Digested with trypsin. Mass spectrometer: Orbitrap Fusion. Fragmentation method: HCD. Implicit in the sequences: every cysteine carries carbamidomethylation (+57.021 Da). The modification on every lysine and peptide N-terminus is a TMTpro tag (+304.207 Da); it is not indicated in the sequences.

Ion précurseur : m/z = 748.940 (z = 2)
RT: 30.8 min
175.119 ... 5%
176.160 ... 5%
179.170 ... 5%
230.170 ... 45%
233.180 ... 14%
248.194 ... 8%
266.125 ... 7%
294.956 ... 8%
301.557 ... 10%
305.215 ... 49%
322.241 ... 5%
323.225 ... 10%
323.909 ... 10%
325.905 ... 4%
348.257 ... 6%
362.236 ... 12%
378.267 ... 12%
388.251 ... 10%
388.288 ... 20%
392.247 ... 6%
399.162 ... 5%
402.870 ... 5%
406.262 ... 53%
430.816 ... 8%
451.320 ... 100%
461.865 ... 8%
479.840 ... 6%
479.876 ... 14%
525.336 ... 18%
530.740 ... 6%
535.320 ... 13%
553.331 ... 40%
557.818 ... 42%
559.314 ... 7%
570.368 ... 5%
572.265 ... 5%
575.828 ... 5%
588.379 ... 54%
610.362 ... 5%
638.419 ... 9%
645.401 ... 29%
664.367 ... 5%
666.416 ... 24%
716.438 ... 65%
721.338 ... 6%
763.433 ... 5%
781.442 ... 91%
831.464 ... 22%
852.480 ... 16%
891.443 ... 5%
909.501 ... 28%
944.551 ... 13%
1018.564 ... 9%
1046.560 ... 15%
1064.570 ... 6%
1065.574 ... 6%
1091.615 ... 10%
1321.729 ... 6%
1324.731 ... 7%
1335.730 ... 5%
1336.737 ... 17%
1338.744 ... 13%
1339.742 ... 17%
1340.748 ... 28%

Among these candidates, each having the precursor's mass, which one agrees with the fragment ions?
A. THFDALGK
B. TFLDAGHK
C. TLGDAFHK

Option B: TFLDAGHK. b and y ions with a match: 4 for A, 14 for B and 6 for C.

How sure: very high
Peaks accounted for: y1 (451.320) | y2 (588.379) | y3 (645.401) | y4 (716.438) | y5 (831.464) | y6 (944.551) | y7 (1091.615) | b1 (406.262) | b2 (553.331) | b3 (666.416) | b4 (781.442) | b5 (852.480) | b6 (909.501) | b7 (1046.560) | y2-H2O (570.368) | b2-H2O (535.320) | b4-H2O (763.433) | a1 (378.267) | a2 (525.336) | a3 (638.419) | a7 (1018.564) | internal AGH (266.125) | intact tag (305.215)